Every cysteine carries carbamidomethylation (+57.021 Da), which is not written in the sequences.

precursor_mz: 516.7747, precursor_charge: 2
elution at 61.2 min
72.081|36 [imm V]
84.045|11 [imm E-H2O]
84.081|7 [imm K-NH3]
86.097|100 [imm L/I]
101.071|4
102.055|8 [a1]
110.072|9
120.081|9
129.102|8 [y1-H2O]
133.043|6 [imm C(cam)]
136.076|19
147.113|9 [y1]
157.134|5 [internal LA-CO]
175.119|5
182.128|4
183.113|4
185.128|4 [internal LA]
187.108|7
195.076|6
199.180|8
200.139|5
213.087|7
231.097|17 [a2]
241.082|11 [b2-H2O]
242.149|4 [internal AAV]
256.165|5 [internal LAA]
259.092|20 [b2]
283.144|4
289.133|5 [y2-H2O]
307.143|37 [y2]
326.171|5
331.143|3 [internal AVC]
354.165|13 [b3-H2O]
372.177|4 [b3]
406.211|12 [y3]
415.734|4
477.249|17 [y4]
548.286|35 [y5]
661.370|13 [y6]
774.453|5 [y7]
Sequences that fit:
1. EELLAAVCK [0.99]
Mods: only the fixed ones; Chemical formula: C44H77N11O15S; Mass error: +2.6 ppm; Share of listed intensity explained: 80%

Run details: Biological source: Dicentrarchus labrax. The sample: material: liver; time: 85 days of feeding. Digestion: trypsin. What were the spectra measured on? Q Exactive.